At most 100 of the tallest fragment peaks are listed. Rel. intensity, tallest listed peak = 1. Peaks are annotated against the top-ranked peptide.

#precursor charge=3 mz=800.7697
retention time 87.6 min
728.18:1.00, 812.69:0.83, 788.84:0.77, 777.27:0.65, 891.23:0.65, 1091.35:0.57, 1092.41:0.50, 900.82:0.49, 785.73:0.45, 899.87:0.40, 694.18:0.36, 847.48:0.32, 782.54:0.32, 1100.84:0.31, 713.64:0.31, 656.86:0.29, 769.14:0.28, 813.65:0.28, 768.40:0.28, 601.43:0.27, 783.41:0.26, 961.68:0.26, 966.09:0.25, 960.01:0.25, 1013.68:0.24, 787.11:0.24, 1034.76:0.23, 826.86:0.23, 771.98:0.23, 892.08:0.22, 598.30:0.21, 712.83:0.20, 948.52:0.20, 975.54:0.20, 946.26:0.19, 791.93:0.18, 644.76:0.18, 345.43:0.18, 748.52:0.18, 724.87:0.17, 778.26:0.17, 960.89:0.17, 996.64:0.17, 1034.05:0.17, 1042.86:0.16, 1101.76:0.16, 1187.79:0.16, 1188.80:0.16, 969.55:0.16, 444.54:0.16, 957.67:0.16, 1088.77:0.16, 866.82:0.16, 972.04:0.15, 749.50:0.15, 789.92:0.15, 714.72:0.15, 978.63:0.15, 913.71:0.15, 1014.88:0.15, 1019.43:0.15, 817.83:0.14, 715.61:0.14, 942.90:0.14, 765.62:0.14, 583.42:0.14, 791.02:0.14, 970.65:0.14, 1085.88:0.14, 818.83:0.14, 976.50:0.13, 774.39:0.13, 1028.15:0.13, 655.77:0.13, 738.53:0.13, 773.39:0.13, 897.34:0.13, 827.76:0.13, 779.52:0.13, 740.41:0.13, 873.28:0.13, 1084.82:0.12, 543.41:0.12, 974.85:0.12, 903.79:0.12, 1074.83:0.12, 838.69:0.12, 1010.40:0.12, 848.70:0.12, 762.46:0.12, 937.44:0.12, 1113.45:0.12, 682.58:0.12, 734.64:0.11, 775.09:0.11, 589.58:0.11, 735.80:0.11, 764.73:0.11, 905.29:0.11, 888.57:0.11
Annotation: y3 +GLR 345.43; y4 +V 444.54; y8 812.69; y10 +NS 1013.68; y11 +A 1084.82; y15++ 777.27; y16++ +V 826.86; y20++ 1042.86; b6 601.43; b7 +F 748.52; b8 +V 847.48; b9 +Q 975.54; b10 +L 1088.77; b11 +V 1187.79; b13++ +QA 694.18; b19++ 978.63; b20++ +V 1028.15; b22++ +GL 1113.45; b6-H2O 583.42; b15-H2O++ 785.73; y9 or y17++ 899.87; y8 M+1 813.65; b9 M+1 976.50; y10 M+1 1014.88
Proposed sequence: SIDN(deam)GIFVQLVQANSPASLVGLR via the M+1 peak
Confidence in the match: 35%
Alternative assignments: SIDN(deam)GIFVQLVQ(deam)ANSPASLVGLR (25%); SIDN(deam)GIFVQLVQAN(deam)SPASLVGLR (25%)
Protein match: Syntenin-1 (Sdcbp, O08992)
Location: 132-154
Species: Mus musculus
Precursor neutral mass: 2399.287 Da (M+1 peak)

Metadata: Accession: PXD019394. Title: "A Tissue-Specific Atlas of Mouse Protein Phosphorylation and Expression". organism=Mus musculus. Protease: trypsin. Peptides were fragmented with CID and the spectra were recorded on LTQ Orbitrap. Fragment tolerance: 0.5 m/z.